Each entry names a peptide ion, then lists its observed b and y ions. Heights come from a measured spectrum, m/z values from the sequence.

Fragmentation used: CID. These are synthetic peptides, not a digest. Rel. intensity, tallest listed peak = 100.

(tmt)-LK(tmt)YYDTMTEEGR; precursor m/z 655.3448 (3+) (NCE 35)
232.1404 (int. 19) y2+ | 343.2543 (int. 7) b1+
350.7597 (int. 10) b2++ | 361.1830 (int. 16) y3+
361.6605 (int. 2) y6++ | 432.2914 (int. 10) b3++
490.2256 (int. 2) y4+ | 513.8231 (int. 16) b4++
551.2295 (int. 1) y9++ | 571.3365 (int. 100) b5++
591.2733 (int. 8) y5+ | 621.8604 (int. 21) b6++
632.7612 (int. 4) y10++ | 687.3806 (int. 18) b7++
700.5121 (int. 1) b2+ | 722.3138 (int. 5) y6+
737.9044 (int. 9) b8++ | 802.4257 (int. 57) b9++
811.3901 (int. 15) y11++ | 823.3615 (int. 47) y7+
866.9470 (int. 94) b10++ | 895.4578 (int. 22) b11++
938.3884 (int. 6) y8+ | 1101.4517 (int. 5) y9+
1141.6658 (int. 2) b5+ | 1264.5150 (int. 3) y10+
1373.7539 (int. 1) b7+

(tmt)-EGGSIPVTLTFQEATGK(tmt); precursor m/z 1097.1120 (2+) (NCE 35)
359.2128 (int. 4) b1+ | 376.2757 (int. 2) y1+
416.2343 (int. 4) b2+ | 433.2972 (int. 6) y2+
473.2557 (int. 9) b3+ | 534.3448 (int. 7) y3+
560.2878 (int. 38) b4+ | 605.3820 (int. 12) y4+
673.3718 (int. 55) b5+ | 734.4246 (int. 9) y5+
760.9297 (int. 2) y12++ | 770.4246 (int. 4) b6+
862.4832 (int. 7) y6+ | 869.4930 (int. 15) b7+
970.5406 (int. 9) b8+ | 1009.5516 (int. 15) y7+
1110.5992 (int. 14) y8+ | 1184.6724 (int. 7) b10+
1223.6833 (int. 10) y9+ | 1324.7310 (int. 19) y10+
1331.7408 (int. 3) b11+ | 1423.7994 (int. 4) y11+
1459.7994 (int. 6) b12+ | 1520.8522 (int. 100) y12+
1588.8420 (int. 7) b13+ | 1633.9363 (int. 5) y13+
1659.8792 (int. 4) b14+ | 1720.9683 (int. 2) y14+
1760.9268 (int. 3) b15+ | 1777.9897 (int. 1) y15+
1817.9482 (int. 1) b16+ | 1835.0112 (int. 4) y16+

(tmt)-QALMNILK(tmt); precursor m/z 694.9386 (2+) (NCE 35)
358.2288 (int. 75) b1+ | 376.2757 (int. 99) y1+
429.2659 (int. 68) b2+ | 489.3598 (int. 97) y2+
542.3500 (int. 100) b3+ | 602.4438 (int. 38) y3+
673.3904 (int. 71) b4+ | 716.4868 (int. 60) y4+
787.4333 (int. 52) b5+ | 847.5273 (int. 90) y5+
900.5175 (int. 73) b6+ | 960.6113 (int. 60) y6+
1013.6015 (int. 66) b7+ | 1031.6484 (int. 86) y7+

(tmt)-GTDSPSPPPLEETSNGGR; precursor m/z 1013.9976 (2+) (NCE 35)
388.2393 (int. 5) b2+ | 403.2048 (int. 1) y4+
490.2368 (int. 2) y5+ | 503.2663 (int. 100) b3+
590.2983 (int. 18) b4+ | 591.2845 (int. 14) y6+
627.3097 (int. 3) y12++ | 687.3511 (int. 3) b5+
720.3271 (int. 14) y7+ | 774.3831 (int. 40) b6+
849.3697 (int. 5) y8+ | 871.4359 (int. 4) b7+
962.4537 (int. 2) y9+ | 968.4886 (int. 3) b8+
1059.5065 (int. 11) y10+ | 1156.5593 (int. 15) y11+
1178.6255 (int. 3) b10+ | 1253.6121 (int. 58) y12+
1307.6681 (int. 11) b11+ | 1340.6440 (int. 13) y13+
1436.7107 (int. 6) b12+ | 1437.6969 (int. 31) y14+
1524.7289 (int. 84) y15+ | 1537.7583 (int. 2) b13+
1639.7559 (int. 2) y16+ | 1738.8333 (int. 1) b15+
1740.8035 (int. 1) y17+ | 1852.8762 (int. 3) b17+

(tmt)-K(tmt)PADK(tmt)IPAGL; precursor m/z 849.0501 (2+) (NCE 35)
357.2133 (int. 5) y4+ | 470.2973 (int. 2) y5+
471.7947 (int. 12) y7++ | 555.8397 (int. 3) y9++
587.4281 (int. 73) b1+ | 614.4050 (int. 49) b5++
670.9471 (int. 100) b6++ | 684.4809 (int. 1) b2+
719.4734 (int. 12) b7++ | 754.9920 (int. 57) b8++
755.5180 (int. 23) b3+ | 783.5027 (int. 41) b9++
827.5552 (int. 79) y6+ | 870.5449 (int. 89) b4+
942.5822 (int. 4) y7+ | 1013.6193 (int. 1) y8+
1110.6720 (int. 69) y9+ | 1227.8029 (int. 3) b5+
1340.8868 (int. 13) b6+

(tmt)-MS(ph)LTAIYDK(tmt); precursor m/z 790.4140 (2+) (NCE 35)
361.2107 (int. 2) b1+ | 376.2757 (int. 14) y1+
491.3027 (int. 2) y2+ | 528.2090 (int. 2) b2+
654.3660 (int. 8) y3+ | 742.3408 (int. 100) b4+
767.4501 (int. 6) y4+ | 838.4872 (int. 7) y5+
926.4620 (int. 4) b6+ | 939.5349 (int. 9) y6+
1052.6189 (int. 9) y7+ | 1089.5253 (int. 1) b7+
1204.5522 (int. 7) b8+

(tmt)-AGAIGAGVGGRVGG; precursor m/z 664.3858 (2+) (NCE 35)
232.1292 (int. 2) y3+ | 301.2073 (int. 26) b1+
358.2288 (int. 25) b2+ | 365.2037 (int. 4) y9++
388.2303 (int. 2) y4+ | 393.7145 (int. 17) y10++
429.2659 (int. 66) b3+ | 445.2518 (int. 6) y5+
450.2565 (int. 4) y11++ | 485.7751 (int. 8) y12++
502.2732 (int. 28) y6+ | 514.2858 (int. 25) y13++
542.3500 (int. 70) b4+ | 548.8249 (int. 92) b11++
598.3591 (int. 23) b12++ | 599.3714 (int. 66) b5+
601.3416 (int. 30) y7+ | 626.8698 (int. 70) b13++
658.3631 (int. 23) y8+ | 670.4086 (int. 21) b6+
727.4300 (int. 47) b7+ | 729.4002 (int. 19) y9+
786.4217 (int. 100) y10+ | 826.4984 (int. 53) b8+
883.5199 (int. 17) b9+ | 899.5057 (int. 49) y11+
940.5413 (int. 9) b10+ | 970.5428 (int. 21) y12+
1027.5643 (int. 60) y13+ | 1096.6425 (int. 2) b11+

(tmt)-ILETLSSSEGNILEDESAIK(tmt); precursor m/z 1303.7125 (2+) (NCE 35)
376.2757 (int. 22) y1+ | 456.3383 (int. 23) b2+
489.3598 (int. 26) y2+ | 560.3969 (int. 21) y3+
585.3809 (int. 74) b3+ | 647.4290 (int. 48) y4+
686.4286 (int. 65) b4+ | 776.4716 (int. 98) y5+
799.5127 (int. 73) b5+ | 860.9438 (int. 1) y14++
886.5447 (int. 65) b6+ | 891.4985 (int. 60) y6+
904.4598 (int. 3) y15++ | 961.0018 (int. 1) y16++
973.5767 (int. 25) b7+ | 1020.5411 (int. 58) y7+
1060.6088 (int. 16) b8+ | 1132.5890 (int. 7) y19++
1133.6251 (int. 96) y8+ | 1189.6514 (int. 65) b9+
1246.6729 (int. 58) b10+ | 1360.7157 (int. 79) b11+
1417.7736 (int. 100) y11+ | 1473.7998 (int. 71) b12+
1546.8162 (int. 30) y12+ | 1586.8839 (int. 33) b13+
1633.8483 (int. 50) y13+ | 1715.9265 (int. 26) b14+
1720.8802 (int. 44) y14+ | 1807.9122 (int. 73) y15+
1830.9534 (int. 53) b15+ | 1920.9963 (int. 22) y16+
1959.9960 (int. 17) b16+

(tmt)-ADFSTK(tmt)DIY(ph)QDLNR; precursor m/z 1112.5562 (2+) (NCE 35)
402.2459 (int. 36) y3+ | 416.2343 (int. 47) b2+
517.2729 (int. 7) y4+ | 563.3027 (int. 11) b3+
612.3373 (int. 6) b7++ | 645.3315 (int. 6) y5+
650.3347 (int. 6) b4+ | 737.3687 (int. 4) y9++
751.3824 (int. 4) b5+ | 787.8925 (int. 1) y10++
790.3941 (int. 6) b9++ | 831.4085 (int. 5) y11++
854.4234 (int. 3) b10++ | 888.3611 (int. 16) y6+
904.9427 (int. 59) y12++ | 911.9369 (int. 6) b11++
962.4562 (int. 17) y13++ | 968.4789 (int. 6) b12++
1001.4452 (int. 87) y7+ | 1025.5004 (int. 26) b13++
1116.4722 (int. 2) y8+ | 1223.6672 (int. 100) b7+
1336.7513 (int. 15) b8+ | 1473.7300 (int. 6) y9+
1574.7777 (int. 4) y10+ | 1579.7810 (int. 4) b9+
1661.8097 (int. 4) y11+ | 1707.8395 (int. 5) b10+
1808.8782 (int. 30) y12+ | 1822.8665 (int. 35) b11+
1923.9050 (int. 2) y13+ | 1935.9506 (int. 3) b12+